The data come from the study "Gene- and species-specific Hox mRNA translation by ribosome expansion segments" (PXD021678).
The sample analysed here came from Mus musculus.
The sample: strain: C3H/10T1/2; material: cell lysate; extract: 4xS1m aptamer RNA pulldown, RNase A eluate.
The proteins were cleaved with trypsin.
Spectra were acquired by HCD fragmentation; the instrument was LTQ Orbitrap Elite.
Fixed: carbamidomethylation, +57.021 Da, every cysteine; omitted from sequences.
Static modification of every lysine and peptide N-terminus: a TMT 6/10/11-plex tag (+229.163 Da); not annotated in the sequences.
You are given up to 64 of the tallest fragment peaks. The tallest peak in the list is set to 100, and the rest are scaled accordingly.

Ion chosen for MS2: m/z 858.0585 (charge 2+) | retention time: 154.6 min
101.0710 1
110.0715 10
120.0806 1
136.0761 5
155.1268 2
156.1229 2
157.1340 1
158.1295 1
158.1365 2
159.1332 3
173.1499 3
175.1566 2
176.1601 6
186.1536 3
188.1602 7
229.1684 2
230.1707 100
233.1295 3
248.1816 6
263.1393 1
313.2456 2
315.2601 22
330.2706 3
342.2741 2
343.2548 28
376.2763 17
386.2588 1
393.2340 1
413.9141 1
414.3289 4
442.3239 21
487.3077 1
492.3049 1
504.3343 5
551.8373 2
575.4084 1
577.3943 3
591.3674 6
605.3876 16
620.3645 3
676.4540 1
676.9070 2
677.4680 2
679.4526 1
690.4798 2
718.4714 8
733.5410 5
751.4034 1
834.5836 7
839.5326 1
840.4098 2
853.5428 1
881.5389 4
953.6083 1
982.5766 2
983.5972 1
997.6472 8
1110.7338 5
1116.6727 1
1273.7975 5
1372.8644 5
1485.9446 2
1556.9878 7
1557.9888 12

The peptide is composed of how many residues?
8 residues long.

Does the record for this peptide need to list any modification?
Modifications to report: none.

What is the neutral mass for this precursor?
In daltons, 1714.102, from (m/z − 1.00728) × 2.

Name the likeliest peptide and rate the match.
IVYLYTKK - very high

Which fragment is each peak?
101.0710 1 ?
110.0715 10 ?
120.0806 1 ?
136.0761 5 immonium Y
155.1268 2 ?
156.1229 2 ?
157.1340 1 ?
158.1295 1 ?
158.1365 2 ?
159.1332 3 ?
173.1499 3 ?
175.1566 2 ?
176.1601 6 ?
186.1536 3 ?
188.1602 7 ?
229.1684 2 ?
230.1707 100 tag ion
233.1295 3 ?
248.1816 6 ?
263.1393 1 internal VY
313.2456 2 ?
315.2601 22 a1
330.2706 3 ?
342.2741 2 ?
343.2548 28 b1
376.2763 17 y1
386.2588 1 ?
393.2340 1 ?
413.9141 1 ?
414.3289 4 a2
442.3239 21 b2
487.3077 1 ?
492.3049 1 ?
504.3343 5 ?
551.8373 2 ?
575.4084 1 ?
577.3943 3 a3
591.3674 6 ?
605.3876 16 b3
620.3645 3 ?
676.4540 1 ?
676.9070 2 ?
677.4680 2 ?
679.4526 1 ?
690.4798 2 a4
718.4714 8 b4
733.5410 5 y2
751.4034 1 ?
834.5836 7 y3
839.5326 1 ?
840.4098 2 ?
853.5428 1 a5
881.5389 4 b5
953.6083 1 ?
982.5766 2 b6
983.5972 1 ?
997.6472 8 y4
1110.7338 5 y5
1116.6727 1 ?
1273.7975 5 y6
1372.8644 5 y7
1485.9446 2 ?
1556.9878 7 ?
1557.9888 12 ?